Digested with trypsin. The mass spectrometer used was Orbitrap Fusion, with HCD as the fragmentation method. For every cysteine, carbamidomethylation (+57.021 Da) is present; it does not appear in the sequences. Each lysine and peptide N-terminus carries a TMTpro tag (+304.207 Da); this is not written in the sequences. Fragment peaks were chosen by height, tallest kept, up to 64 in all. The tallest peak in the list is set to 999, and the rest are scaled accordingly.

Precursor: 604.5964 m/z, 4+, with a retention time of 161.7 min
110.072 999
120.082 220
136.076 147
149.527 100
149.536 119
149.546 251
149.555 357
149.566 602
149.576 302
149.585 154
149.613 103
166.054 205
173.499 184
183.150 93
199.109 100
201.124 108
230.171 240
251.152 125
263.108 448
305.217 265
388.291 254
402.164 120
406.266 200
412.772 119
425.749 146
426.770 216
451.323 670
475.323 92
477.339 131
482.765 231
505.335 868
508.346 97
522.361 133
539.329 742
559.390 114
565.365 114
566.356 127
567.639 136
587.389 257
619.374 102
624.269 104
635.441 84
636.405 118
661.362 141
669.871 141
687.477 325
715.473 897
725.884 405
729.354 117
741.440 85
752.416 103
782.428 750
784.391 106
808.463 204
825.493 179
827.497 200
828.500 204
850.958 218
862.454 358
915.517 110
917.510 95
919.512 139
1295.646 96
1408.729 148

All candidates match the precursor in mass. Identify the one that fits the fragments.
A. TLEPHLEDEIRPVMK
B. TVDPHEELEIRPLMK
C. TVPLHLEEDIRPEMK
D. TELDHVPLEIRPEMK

Answer: C, TVPLHLEEDIRPEMK.

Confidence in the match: secure, 99%
Marked peaks: 110.072 = imm. H | 715.473 = b4 | 505.335 = b2 | 782.428 = y10 2+ | 539.329 = y6 2+ | 451.323 = y1 | 725.884 = y9 2+ | 687.477 = a4 | 305.217 = cleaved tag | 850.958 = y11 2+ | 426.770 = b5 2+ | 808.463 = y4 | 406.266 = b1 | 661.362 = y8 2+ | 669.871 = b9 2+ | 567.639 = y11 3+ | 477.339 = a2 | 251.152 = internal LH | 917.510 = b13 2+